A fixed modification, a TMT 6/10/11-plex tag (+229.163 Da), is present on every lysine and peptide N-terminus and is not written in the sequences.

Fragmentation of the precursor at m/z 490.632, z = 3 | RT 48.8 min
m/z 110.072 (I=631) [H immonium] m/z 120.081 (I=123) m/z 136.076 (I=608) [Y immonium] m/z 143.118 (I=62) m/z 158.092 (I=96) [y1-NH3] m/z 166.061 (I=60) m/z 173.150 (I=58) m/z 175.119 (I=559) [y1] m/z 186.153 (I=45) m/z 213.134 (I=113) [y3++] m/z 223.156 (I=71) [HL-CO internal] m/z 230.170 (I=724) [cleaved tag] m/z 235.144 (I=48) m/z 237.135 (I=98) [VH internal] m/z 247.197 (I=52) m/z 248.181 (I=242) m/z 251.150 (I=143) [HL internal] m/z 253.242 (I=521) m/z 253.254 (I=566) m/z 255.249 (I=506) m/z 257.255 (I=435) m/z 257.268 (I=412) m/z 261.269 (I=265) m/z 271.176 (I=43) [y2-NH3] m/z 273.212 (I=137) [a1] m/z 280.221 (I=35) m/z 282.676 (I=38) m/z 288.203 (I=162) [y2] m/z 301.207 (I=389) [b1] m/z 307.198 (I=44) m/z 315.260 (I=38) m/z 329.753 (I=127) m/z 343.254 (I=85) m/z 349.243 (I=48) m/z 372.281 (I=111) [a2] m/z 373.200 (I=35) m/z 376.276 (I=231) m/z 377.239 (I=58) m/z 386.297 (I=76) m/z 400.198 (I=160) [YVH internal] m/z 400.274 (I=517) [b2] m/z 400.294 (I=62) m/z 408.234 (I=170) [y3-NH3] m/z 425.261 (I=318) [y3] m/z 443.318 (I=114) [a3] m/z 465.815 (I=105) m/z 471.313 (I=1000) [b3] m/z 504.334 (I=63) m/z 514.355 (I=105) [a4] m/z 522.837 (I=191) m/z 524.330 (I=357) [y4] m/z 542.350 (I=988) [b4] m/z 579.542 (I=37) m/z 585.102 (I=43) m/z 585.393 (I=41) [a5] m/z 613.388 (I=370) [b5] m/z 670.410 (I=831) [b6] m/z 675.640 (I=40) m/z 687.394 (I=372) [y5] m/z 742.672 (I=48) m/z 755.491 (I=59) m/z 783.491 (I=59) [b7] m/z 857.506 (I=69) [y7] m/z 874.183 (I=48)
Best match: AVAAAGLYVHLR, confident
Modified residues: only the fixed ones | Calculated mass: 1468.8717 Da | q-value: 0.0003 | From protein: Beta-galactosidase (KIW84_076119, A0A9D4VVH3) | Neutral mass: 1468.874 Da | Order taken from the database: none

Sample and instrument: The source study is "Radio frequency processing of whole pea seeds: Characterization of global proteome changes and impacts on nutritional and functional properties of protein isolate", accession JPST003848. Sample organism: Lathyrus oleraceus subsp. oleraceus. Sample conditions: material: seed protein isolate. Digestion enzyme: trypsin. Instrument | Q Exactive.